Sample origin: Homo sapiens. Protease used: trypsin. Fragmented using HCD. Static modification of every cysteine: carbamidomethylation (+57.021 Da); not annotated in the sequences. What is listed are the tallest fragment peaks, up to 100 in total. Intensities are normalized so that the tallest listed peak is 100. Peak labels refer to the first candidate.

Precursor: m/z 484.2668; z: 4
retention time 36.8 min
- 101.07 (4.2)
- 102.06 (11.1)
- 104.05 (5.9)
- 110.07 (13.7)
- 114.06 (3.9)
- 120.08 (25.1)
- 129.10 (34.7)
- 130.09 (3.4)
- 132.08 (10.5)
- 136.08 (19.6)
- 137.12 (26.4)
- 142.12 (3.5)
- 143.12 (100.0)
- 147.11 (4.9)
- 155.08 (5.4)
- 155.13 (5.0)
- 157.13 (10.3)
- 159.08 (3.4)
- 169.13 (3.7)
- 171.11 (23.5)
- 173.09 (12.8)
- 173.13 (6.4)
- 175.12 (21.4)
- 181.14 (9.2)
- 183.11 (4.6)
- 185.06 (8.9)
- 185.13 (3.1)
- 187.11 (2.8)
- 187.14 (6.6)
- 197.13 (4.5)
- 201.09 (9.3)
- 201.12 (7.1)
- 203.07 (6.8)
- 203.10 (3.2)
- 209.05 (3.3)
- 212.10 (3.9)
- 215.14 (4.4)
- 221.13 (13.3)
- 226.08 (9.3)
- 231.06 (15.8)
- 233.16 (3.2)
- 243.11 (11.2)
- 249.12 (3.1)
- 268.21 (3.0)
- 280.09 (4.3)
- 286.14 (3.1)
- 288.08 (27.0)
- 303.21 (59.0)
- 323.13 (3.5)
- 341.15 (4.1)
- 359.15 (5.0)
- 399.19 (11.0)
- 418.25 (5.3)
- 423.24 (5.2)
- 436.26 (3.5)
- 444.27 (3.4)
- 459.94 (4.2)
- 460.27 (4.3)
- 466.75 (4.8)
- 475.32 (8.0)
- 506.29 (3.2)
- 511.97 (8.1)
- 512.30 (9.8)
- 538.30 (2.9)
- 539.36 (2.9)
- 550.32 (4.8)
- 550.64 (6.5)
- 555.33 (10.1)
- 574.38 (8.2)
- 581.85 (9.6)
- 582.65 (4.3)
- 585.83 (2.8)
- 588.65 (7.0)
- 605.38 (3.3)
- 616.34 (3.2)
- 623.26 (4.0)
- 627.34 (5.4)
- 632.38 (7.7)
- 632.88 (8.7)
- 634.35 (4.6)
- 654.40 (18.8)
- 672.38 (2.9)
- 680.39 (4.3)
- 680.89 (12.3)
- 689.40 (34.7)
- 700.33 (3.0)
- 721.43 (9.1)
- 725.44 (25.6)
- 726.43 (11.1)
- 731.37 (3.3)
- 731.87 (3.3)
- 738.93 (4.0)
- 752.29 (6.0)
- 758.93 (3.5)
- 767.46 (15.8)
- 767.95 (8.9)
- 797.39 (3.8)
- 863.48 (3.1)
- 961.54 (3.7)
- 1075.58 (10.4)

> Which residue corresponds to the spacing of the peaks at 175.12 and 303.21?
Taking the difference yields 128.09, in agreement with lysine (K), residue mass 128.09.

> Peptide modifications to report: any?
No modifications to list.

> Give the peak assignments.
- 120.08: imm(F)
- 143.12: a2
- 171.11: b2
- 175.12: y1
- 286.14: b3
- 288.08: internal DDG
- 303.21: y2
- 459.94: y11³⁺
- 460.27: y11³⁺ M+1
- 511.97: y13³⁺
- 512.30: y13³⁺ M+1
- 581.85: y9²⁺
- 588.65: y15³⁺
- 632.38: y10²⁺
- 632.88: y10²⁺ M+1
- 680.39: y11-H2O²⁺
- 680.89: y11-NH3²⁺
- 689.40: y11²⁺
- 738.93: y12²⁺
- 758.93: y13-NH3²⁺

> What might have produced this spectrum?
AVDDGVNTFKVLTRDKR 99%

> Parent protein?
T-complex protein 1 subunit theta (CCT8, P50990), residues 391 to 407.

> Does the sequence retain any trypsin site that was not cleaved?
3 in total, after K10, R14 and K16.